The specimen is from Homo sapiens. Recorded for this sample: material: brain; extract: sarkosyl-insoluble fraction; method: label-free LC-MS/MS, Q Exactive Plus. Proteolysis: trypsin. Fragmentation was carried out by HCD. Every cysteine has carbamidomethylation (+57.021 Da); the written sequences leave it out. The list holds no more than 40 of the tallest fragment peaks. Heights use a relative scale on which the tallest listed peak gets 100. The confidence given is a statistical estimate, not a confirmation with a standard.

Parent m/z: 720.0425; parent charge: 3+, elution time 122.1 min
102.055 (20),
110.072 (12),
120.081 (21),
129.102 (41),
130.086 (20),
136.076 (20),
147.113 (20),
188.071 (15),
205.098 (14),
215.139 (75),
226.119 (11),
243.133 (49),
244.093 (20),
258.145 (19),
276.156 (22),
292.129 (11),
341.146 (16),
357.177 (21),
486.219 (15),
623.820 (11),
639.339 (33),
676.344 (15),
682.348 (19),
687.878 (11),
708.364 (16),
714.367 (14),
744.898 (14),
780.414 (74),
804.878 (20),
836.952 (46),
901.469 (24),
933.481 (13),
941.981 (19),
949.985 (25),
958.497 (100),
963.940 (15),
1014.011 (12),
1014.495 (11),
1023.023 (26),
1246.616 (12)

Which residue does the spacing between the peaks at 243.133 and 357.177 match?
The interval measures 114.044 and matches asparagine (N), residue mass 114.043.

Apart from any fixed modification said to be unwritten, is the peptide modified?
No reportable modification.

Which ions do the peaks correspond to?
- y(1) +K, 147.113
- y(2) +E, 276.156
- y(7), 933.481
- y(10)²⁺ +EAI, 623.820
- y(11)²⁺ +K, 687.878
- y(12)²⁺ +N, 744.898
- y(13)²⁺ +A, 780.414
- y(14)²⁺ +L, 836.952
- y(15)²⁺ +E, 901.469
- y(16)²⁺ +N, 958.497
- y(16)³⁺, 639.339
- y(17)²⁺ +E, 1023.023
- y(17)³⁺, 682.348
- b(2) +LE, 243.133
- b(3) +N, 357.177
- b(4) +E, 486.219
- b(16)²⁺, 941.981
- y(1)-H2O, 129.102
- y(1)-NH3, 130.086
- y(2)-H2O, 258.145
- y(16)-NH3²⁺, 949.985
- y(17)-H2O²⁺, 1014.011
- y(17)-NH3²⁺, 1014.495
- a(2), 215.139
- precursor-NH3³⁺, 714.367
- EN internal, 244.093
- imm(E), 102.055

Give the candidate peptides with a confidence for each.
LENELANKEAILRQMEEK - high